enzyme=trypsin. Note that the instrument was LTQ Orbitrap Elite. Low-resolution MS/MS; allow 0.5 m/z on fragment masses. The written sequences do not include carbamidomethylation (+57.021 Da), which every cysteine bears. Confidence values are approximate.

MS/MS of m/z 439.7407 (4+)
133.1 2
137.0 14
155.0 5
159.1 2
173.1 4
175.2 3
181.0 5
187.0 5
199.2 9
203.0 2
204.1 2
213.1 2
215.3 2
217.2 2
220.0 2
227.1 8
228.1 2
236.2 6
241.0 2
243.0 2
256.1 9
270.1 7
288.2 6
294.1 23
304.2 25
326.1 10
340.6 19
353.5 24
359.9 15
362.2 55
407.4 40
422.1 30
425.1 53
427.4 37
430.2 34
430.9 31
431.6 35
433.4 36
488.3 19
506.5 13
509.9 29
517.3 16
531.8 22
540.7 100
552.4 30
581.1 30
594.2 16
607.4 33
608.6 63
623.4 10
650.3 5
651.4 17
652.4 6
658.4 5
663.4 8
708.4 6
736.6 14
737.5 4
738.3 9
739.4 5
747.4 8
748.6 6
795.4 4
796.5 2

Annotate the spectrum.
ion	m/z
y1 +R[Label:13C(6)]	181.0
y2 +L	294.1
y4 +EE	552.4
y6 +GE	738.3
y8²⁺ +YK[Label:2H(4)]	517.3
y10²⁺ +PD	623.4
b2 +R[Label:13C(6)]G	220.0
b3²⁺ +E	175.2
b4²⁺ +R[Label:13C(6)]	256.1
b5 +P	608.6
b6²⁺ +D	362.2
b8²⁺ +YK[Label:2H(4)]	509.9
y5-H2O	663.4
y6 13C	739.4

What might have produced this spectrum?
R[Label:13C(6)]GER[Label:13C(6)]PDYK[Label:2H(4)]GEEELR[Label:13C(6)]
Match probability: 99%
Runners-up: nothing close

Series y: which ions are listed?
y1, y2, y4, y6, y8 and y10.